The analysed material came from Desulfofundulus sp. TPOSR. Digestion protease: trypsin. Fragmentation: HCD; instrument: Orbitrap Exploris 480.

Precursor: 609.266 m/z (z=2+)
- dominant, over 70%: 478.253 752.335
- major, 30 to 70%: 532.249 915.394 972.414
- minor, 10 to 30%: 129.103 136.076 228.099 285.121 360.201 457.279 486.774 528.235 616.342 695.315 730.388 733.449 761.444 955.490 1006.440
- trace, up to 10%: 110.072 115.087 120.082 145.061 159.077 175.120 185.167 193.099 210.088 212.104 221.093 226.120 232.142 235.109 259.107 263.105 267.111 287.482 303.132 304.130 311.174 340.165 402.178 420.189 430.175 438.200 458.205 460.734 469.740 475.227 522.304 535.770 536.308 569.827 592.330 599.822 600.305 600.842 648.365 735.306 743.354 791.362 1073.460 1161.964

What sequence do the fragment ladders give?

The precursor at m/z 609.266 with charge 2+ has a neutral mass of 1216.517 Da.

Reading the y ions from the C-terminus, with water plus a proton (19.018) as the start:
y1 175.120: +156.102 = R
y2 232.142: +57.022 = G
y3 360.201: +128.059 = Q
y4 475.227: +115.026 = D
y5 532.249: +57.022 = G
y6 695.315: +163.066 = Y
y7 752.335: +57.020 = G
y8 915.394: +163.059 = Y
y9 972.414: +57.020 = G
y10 1073.460: +101.046 = T
From the last y ion to the whole peptide (MH+): 144.06 = maybe G + S; order not shown

b ions, from the N-terminus, starting at a proton (1.007):
b2 145.061: +144.054 = maybe G + S; order not shown
b4 303.132: +158.071 = maybe A + S, or G + T; order not shown

So far the sequence reads <144.054>TGYGYGDQGR, with masses in place of the unread parts.

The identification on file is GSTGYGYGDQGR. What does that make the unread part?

Gap 144.054 -> GS (144.053)
Calculated mass 1216.511 Da; observed 1216.517 Da.

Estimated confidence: 0.99
Peak labels: 175.120 is y1+; 232.142 is y2+; 360.201 is y3+; 475.227 is y4+; 532.249 is y5+; 695.315 is y6+; 752.335 is y7+; 915.394 is y8+; 458.205 is y8++; 972.414 is y9+; 1073.460 is y10+; 145.061 is b2+; 303.132 is b4+; 735.306 is y7-NH3+; 528.235 is y10-H2O++; 228.099 is b3-H2O+; 285.121 is b4-H2O+; 159.077 is internal TG; 193.099 is internal GY-CO; 221.093 is internal GY; 136.076 is imm(Y)